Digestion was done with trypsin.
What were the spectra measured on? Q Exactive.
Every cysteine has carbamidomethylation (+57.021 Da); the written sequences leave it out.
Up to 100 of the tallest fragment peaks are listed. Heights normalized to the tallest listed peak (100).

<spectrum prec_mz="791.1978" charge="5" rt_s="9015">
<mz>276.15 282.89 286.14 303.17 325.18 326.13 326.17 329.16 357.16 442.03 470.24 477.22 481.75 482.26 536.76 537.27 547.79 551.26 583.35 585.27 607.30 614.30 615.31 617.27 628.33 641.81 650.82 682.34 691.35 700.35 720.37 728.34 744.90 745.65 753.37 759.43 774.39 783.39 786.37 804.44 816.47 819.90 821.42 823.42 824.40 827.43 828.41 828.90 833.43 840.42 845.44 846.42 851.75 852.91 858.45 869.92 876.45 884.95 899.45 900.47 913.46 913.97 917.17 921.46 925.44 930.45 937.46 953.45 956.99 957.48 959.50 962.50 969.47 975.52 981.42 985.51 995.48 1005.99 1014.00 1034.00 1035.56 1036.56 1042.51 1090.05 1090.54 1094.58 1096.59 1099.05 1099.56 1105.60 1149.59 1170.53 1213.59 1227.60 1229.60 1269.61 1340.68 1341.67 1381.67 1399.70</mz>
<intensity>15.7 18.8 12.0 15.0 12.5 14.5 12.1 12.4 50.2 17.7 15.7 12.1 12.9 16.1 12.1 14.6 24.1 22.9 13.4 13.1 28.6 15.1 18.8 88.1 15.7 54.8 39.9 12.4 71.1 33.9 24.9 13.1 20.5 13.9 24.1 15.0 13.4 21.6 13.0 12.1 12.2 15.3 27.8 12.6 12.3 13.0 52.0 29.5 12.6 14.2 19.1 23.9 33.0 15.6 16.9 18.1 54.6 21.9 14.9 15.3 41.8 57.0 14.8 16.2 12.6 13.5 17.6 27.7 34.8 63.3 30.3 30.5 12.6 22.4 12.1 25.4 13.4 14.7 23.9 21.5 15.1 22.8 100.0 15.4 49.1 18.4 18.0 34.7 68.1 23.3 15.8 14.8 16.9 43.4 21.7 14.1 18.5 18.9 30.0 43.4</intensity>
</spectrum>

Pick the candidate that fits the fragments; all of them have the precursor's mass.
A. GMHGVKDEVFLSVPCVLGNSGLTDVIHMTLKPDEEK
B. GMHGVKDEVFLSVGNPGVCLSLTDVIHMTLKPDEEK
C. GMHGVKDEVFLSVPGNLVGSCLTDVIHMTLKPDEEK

The answer is A. The matched b and y ions number 26 for A, 20 for B and 20 for C.

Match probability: 0.99
Peak assignments: 276.15 is y2, 326.13 is b3, 357.16 is internal VPC, 470.24 is internal PCVL, 477.22 is b9²⁺, 536.76 is y9-H2O²⁺, 537.27 is y9-H2O²⁺ M+1, 607.30 is b11²⁺, 614.30 is y10²⁺, 617.27 is y5, 641.81 is b12-H2O²⁺, 650.82 is b12²⁺, 691.35 is b13-H2O²⁺, 700.35 is b13²⁺, 720.37 is y12²⁺, 728.34 is y6-NH3, 828.41 is y14²⁺, 828.90 is b15²⁺, 851.75 is y23³⁺, 858.45 is y7, 869.92 is b16-NH3²⁺, 884.95 is y15²⁺, 913.46 is y16²⁺, 913.97 is y16²⁺ M+1, 953.45 is b9, 956.99 is y17²⁺, 957.48 is y17²⁺ M+1, 959.50 is y8, 1014.00 is y18²⁺, 1034.00 is y19-NH3²⁺, 1042.51 is y19²⁺, 1090.05 is y20-H2O²⁺, 1090.54 is y9, 1099.05 is y20²⁺, 1099.56 is y20²⁺ M+1, 1213.59 is b11, 1227.60 is y10, 1340.68 is y11, 1381.67 is b13-H2O, 1399.70 is b13